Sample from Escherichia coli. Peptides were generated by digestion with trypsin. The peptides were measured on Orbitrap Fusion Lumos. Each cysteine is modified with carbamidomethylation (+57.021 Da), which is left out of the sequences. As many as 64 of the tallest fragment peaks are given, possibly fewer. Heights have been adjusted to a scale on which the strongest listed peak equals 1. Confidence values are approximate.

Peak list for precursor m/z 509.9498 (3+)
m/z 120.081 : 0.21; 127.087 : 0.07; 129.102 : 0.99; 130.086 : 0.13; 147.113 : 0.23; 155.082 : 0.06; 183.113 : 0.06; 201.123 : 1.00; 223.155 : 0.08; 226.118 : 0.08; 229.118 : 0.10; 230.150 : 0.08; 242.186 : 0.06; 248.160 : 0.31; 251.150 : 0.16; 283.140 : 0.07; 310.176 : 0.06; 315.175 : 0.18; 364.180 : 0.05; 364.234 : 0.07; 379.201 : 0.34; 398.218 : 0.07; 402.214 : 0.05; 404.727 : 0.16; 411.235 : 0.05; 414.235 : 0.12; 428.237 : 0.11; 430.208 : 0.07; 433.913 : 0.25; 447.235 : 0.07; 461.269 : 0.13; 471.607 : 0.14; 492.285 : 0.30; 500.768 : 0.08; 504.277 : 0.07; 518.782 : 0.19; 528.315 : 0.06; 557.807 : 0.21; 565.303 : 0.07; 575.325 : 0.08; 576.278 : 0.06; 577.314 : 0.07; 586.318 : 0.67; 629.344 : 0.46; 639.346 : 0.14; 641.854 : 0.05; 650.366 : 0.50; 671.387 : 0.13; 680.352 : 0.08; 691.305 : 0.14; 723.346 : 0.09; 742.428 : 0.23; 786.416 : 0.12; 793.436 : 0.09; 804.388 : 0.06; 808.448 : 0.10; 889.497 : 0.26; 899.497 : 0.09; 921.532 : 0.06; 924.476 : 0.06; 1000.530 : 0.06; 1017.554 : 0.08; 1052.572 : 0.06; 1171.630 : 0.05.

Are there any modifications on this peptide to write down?
None.

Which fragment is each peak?
147.113: y1 +K, 248.160: y2 +T, 379.201: y3 +M, 492.285: y4 +I, 629.344: y5 +H, 315.175: y5^2, 742.428: y6 +L, 889.497: y7 +F, 1017.554: y8 +Q, 557.807: y9^2 +P, 1171.630: y10 +G, 586.318: y10^2, 650.366: y11^2 +K, 433.913: y11^3, 471.607: y12^3 +L, 229.118: b2 +DL, 414.235: b4 +KG, 639.346: b6 +PQ, 786.416: b7 +F, 899.497: b8 +L, 518.782: b9^2 +H, 575.325: b10^2 +I, 129.102: y1-H2O, 130.086: y1-NH3, 230.150: y2-H2O, 1000.530: y8-NH3, 500.768: y8-NH3^2, 577.314: y10-H2O^2, 641.854: y11-NH3^2, 201.123: a2, 504.277: precursor-NH3^3, 127.087: GP-CO internal, 155.082: GP internal, 223.155: LH-CO internal, 226.118: PQ internal, 242.186: LK internal, 251.150: LH internal, 283.140: GPQ internal, 364.234: LHI internal, 398.218: FLH internal, 411.235: KGPQ internal, 430.208: GPQF internal, 120.081: Imm-F

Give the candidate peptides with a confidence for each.
DLKGPQFLHIMTK (confidence 0.99)